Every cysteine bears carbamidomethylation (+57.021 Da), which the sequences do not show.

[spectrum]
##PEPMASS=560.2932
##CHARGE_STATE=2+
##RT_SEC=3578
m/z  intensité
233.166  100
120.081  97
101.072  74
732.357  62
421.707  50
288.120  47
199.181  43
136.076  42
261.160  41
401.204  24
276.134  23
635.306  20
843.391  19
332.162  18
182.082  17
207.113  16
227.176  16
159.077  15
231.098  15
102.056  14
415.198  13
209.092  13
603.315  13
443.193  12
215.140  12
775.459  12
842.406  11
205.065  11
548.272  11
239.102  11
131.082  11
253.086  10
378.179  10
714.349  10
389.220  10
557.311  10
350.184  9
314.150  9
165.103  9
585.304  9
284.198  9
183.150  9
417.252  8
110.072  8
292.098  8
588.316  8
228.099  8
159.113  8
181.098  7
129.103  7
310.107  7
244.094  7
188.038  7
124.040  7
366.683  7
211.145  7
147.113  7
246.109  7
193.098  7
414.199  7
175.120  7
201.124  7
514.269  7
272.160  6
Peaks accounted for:
101.072	imm. Q
199.181	a2
227.176	b2
246.109	y3-CH4SO
253.086	y2
284.198	b3
292.098	y3-H2O
310.107	y3
Call: IIGLDQVAGM[Oxidation]S
Confidence in the match: 0.40

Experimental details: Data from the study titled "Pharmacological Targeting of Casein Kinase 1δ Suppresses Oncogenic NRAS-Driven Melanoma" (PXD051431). Origin (species): Homo sapiens. The study asks how oncogenic NRAS Q61 mutants are stabilised in melanoma and identifies CK1δ and the deubiquitinase USP46 as regulators. Tandem affinity purification coupled to mass spectrometry was used to find interactors of FLAG-S-tagged NRAS Q61R and USP46, compared with an empty vector control, in melanoma cells. Proteins were subjected to digestion with trypsin. Fragmentation by HCD; spectra measured on Q Exactive.